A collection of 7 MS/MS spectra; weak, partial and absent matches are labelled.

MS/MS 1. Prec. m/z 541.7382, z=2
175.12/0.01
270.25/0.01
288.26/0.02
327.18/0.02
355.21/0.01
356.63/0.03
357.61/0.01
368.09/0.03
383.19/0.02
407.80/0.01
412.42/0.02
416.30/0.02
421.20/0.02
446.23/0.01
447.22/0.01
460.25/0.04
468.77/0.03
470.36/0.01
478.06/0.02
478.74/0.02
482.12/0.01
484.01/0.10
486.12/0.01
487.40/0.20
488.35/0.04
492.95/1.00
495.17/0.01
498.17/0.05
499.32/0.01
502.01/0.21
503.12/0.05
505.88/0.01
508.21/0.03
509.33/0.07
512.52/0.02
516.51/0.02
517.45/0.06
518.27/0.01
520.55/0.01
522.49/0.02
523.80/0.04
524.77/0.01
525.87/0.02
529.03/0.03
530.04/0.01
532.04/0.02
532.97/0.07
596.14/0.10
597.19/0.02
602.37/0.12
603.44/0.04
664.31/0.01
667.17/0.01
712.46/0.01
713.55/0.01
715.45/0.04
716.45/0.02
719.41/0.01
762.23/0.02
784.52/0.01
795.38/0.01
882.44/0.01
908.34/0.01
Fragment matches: 715.45 is y5+, 368.09 is b3+, 470.36 is y4-H3PO4+, 492.95 is prec-H3PO4++, 716.45 is y5+ 13C
Best hit: SLS[+79.9663]FS[+79.9663]LIR [moderate, 70%]; else S[+79.9663]LSFS[+79.9663]LIR [very weak, 5%]
Too few site-determining ions to place the modification firmly.

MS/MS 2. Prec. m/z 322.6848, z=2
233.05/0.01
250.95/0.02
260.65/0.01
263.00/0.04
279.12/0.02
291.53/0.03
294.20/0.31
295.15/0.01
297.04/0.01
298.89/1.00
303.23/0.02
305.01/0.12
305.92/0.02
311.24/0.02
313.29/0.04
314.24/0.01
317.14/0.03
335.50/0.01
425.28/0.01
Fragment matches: no assignments
Best hit: unknown

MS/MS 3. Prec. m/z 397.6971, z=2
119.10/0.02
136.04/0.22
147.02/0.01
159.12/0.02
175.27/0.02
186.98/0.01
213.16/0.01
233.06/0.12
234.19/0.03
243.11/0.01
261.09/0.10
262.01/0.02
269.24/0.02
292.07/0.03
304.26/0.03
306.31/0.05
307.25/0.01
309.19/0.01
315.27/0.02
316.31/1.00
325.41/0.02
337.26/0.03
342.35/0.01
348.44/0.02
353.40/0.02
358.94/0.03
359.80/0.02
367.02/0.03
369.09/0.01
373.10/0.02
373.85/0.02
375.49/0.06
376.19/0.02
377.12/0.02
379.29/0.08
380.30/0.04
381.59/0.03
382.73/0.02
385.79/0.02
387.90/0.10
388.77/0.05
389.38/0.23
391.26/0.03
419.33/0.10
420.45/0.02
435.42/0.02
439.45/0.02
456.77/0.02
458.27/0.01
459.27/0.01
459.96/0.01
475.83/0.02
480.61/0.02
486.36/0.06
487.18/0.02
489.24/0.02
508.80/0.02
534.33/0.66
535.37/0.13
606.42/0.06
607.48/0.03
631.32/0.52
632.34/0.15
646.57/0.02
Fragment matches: no assignments
Best hit: none found

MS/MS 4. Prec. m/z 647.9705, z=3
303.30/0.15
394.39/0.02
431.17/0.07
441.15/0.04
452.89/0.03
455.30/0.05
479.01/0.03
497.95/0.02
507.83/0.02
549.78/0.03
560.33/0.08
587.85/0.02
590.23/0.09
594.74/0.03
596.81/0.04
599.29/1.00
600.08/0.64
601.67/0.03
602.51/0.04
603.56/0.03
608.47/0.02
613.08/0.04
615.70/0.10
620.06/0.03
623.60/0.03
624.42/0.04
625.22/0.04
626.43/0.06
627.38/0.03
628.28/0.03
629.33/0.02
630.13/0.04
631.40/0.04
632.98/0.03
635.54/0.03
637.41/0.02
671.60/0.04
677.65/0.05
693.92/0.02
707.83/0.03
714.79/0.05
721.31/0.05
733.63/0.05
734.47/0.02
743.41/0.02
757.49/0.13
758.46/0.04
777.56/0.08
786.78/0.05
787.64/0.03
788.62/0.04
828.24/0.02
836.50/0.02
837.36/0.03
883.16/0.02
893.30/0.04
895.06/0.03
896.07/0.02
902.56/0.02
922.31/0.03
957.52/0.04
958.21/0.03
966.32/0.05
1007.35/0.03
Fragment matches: no assignments
Best hit: no peptide assigned

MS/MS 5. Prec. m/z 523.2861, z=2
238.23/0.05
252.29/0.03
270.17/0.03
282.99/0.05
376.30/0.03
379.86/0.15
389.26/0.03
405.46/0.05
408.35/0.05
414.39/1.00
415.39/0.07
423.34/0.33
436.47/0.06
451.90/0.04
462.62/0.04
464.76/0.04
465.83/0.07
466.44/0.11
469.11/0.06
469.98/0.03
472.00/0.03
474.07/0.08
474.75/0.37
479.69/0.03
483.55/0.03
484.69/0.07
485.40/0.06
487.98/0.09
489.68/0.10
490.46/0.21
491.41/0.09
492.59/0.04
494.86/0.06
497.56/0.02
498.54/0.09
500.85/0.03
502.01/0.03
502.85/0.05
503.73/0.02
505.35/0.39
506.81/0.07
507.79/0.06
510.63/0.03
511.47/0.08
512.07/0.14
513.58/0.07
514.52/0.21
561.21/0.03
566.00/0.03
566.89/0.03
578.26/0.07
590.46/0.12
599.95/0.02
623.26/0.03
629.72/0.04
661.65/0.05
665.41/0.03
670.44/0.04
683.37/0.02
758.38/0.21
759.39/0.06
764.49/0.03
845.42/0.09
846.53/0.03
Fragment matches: 376.30 is y3+, 590.46 is y5+, 758.38 is y7+, 379.86 is y7++, 845.42 is y8+, 423.34 is y8++, 670.44 is b7+, 414.39 is y8-H2O++, 270.17 is b3-H2O+, 514.52 is prec-H2O++, 759.39 is y7+ 13C, 846.53 is y8+ 13C
Best hit: LSSPATLNSR [strong, 90%]
Modifications: none; Precursor mass error: +1.2 ppm; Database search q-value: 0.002; Species: Sus scrofa

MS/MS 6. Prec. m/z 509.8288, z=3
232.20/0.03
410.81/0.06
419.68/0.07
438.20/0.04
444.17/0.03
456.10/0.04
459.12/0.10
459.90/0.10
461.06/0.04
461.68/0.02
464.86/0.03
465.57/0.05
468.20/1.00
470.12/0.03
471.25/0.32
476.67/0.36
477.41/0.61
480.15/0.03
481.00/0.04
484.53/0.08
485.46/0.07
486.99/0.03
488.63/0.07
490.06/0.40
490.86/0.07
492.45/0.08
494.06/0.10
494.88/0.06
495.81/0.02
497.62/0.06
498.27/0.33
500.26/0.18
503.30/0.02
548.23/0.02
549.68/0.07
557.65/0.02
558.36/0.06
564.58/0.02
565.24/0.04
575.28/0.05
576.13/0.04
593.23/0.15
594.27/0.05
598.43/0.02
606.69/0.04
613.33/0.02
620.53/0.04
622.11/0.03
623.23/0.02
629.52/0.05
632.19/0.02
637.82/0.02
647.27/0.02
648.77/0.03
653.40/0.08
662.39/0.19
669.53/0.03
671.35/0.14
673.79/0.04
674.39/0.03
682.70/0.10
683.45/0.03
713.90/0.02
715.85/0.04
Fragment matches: no assignments
Best hit: no peptide assigned

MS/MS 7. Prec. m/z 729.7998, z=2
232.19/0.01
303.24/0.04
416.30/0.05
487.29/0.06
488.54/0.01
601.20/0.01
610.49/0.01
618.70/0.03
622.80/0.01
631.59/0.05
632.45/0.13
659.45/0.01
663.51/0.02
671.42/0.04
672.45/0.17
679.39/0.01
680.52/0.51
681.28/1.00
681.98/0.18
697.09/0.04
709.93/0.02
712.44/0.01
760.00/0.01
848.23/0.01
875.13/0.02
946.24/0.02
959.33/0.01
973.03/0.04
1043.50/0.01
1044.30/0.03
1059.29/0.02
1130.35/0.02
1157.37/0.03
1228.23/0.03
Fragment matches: 303.24 is y2+, 416.30 is y3+, 632.45 is y5+, 1157.37 is y9+, 681.28 is prec-H3PO4++
Best hit: TAET[+79.9663]C[+57.0215]PSSEIQR [weak, 55%]

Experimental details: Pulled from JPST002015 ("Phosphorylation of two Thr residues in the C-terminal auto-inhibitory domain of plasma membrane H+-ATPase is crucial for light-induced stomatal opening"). Derived from Arabidopsis thaliana. Proteins were subjected to digestion with trypsin. These spectra were measured on LTQ Orbitrap. Fragment tolerance: 0.5 m/z.